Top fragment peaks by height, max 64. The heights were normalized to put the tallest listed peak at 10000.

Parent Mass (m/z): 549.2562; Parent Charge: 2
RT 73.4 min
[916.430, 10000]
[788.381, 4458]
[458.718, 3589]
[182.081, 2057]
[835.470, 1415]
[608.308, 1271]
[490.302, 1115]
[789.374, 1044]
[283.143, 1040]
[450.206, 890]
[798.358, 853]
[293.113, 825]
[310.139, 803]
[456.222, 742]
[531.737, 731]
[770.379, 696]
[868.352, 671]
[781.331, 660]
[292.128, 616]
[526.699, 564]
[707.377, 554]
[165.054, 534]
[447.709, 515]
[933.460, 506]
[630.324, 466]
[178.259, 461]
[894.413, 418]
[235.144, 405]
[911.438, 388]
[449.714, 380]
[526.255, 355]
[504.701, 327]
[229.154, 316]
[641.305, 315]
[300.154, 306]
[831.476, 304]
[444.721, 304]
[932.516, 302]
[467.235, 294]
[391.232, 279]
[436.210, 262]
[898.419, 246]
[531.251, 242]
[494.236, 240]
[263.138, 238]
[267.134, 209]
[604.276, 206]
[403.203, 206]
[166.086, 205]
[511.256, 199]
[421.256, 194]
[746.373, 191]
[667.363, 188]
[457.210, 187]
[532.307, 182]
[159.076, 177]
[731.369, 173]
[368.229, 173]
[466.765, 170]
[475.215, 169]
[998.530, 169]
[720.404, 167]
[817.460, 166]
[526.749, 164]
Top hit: DALGHFFQY
Conf.: confident, 99%
Other candidates: none
Calculated monoisotopic mass: 1096.4978 Da
Mass error: +0.0 ppm
Bonds covered: 6 of 8
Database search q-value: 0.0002
Taxon: Homo sapiens
Observed mass: 1096.498 Da
Peak assignments:
159.076: a2
182.081: y1
292.128: y2-H2O
293.113: y2-NH3
300.154: b3
310.139: y2
447.709: y7-NH3 2+
449.714: b8-H2O 2+
450.206: b8-NH3 2+
456.222: y7 2+
457.210: y3
458.718: b8 2+
494.236: b5
604.276: y4
641.305: b6
781.331: y6-NH3
788.381: b7
798.358: y6
894.413: y7-NH3
898.419: b8-H2O
911.438: y7
916.430: b8
Probable second peptide in the scan: VYKVPPFTF, charge 2, m/z 549.31; its peaks: y1 166.086, b2 263.138, y2 267.134, b3 391.232, b4 490.302, y4 511.256, y5 608.308, y6 707.377, b7 831.476, y7 835.470, y8 998.530

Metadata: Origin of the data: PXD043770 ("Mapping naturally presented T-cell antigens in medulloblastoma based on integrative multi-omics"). Source species: Homo sapiens. Sample conditions: material: brain tumor tissue; clinical group: medulloblastoma; extract: HLA class I immunoprecipitation (W6/32). No protease was added before measurement. Instrument: Orbitrap Fusion Lumos; fragmentation: CID.